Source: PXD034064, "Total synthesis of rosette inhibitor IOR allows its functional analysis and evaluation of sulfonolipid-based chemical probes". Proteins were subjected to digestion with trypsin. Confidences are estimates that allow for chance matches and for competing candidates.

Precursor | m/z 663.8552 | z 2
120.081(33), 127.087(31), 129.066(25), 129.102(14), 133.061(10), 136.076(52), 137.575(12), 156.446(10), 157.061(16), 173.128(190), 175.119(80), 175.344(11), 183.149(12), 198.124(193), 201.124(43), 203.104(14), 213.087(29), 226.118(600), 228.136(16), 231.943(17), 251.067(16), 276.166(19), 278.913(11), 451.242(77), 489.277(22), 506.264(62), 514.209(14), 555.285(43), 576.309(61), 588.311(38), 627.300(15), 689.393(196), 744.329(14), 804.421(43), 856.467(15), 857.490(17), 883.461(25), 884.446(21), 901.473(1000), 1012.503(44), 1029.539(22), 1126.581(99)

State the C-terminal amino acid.
That is arginine (R).

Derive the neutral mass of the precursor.
Mass (neutral) 1325.696 Da, computed as (m/z − 1.00728) × 2.

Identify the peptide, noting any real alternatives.
SLPQPDLSNVTR
Confidence: 99%
Close rivals: none in contention

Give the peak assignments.
a2 at 173.128 | y1 at 175.119 | internal-PQ-28 at 198.124 | b2 at 201.124 | internal-PD at 213.087 | internal-PQ at 226.118 | y2 at 276.166 | y8^2 at 451.242 | y4 at 489.277 | b5-17 at 506.264 | y10-17^2 at 555.285 | y5 at 576.309 | y6 at 689.393 | y7 at 804.421 | y8-18 at 883.461 | y8-17 at 884.446 | y8 at 901.473 | y9-17 at 1012.503 | y9 at 1029.539 | y10 at 1126.581

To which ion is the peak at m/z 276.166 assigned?
That's y2 at m/z 276.166, in other words the last 2 residues (TR), charge 1+.

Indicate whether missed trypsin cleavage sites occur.
No.

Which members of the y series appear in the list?
y1, y2, y4, y5, y6, y7, y8, y9 and y10.